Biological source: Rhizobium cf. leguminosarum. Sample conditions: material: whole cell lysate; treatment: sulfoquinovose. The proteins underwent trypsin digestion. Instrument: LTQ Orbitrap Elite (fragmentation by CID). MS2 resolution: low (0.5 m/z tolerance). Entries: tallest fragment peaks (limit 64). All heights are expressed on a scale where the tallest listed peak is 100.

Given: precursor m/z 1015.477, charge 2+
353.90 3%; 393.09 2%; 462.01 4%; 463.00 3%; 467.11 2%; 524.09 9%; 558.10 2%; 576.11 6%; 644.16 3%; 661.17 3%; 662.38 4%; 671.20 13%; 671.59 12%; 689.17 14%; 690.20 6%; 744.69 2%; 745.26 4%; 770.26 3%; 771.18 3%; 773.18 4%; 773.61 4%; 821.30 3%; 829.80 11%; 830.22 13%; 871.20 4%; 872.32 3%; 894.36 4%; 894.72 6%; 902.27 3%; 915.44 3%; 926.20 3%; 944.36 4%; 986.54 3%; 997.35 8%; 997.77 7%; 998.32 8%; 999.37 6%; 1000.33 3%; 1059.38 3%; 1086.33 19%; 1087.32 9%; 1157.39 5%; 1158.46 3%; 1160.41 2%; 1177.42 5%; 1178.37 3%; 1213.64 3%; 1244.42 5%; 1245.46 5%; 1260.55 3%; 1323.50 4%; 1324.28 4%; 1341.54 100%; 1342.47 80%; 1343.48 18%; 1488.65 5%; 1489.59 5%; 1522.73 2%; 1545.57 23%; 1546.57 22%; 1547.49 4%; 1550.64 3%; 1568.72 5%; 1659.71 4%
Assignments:
- y3 +FAR, 393.09
- y6 +DFD, 770.26
- y7 +T, 871.20
- y8 +Q, 999.37
- y9 +S, 1086.33
- y10 +A, 1157.39
- y11 +S, 1244.42
- y12 +P, 1341.54
- y12(2+), 671.59
- y13 +F, 1488.65
- y13(2+), 744.69
- y14 +G, 1545.57
- y15(2+) +I, 830.22
- y16(2+) +E, 894.36
- b6, 689.17
- b9 +PSA, 944.36
- b12 +SQT, 1260.55
- b14 +DF, 1522.73
- y12-H2O, 1323.50
- b4-H2O, 467.11
- b5-H2O, 524.09
- b6-H2O, 671.20
- a6, 661.17
- b6 13C, 690.20
- y8 13C, 1000.33
- y9 13C, 1087.32
- y10 13C, 1158.46
- y11 13C, 1245.46
- y12 13C, 1342.47
- y13 13C, 1489.59
- y14 13C, 1546.57
Peptide call: EIEIGFPSASQTDFDFAR
How sure: high
Mods: none
Chemical formula: C91H132N22O31
Calculated mass: 2028.9429 Da
Explained intensity: 72%
Backbone bonds with an ion: 13 of 17
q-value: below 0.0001
Neutral mass: 2028.939 Da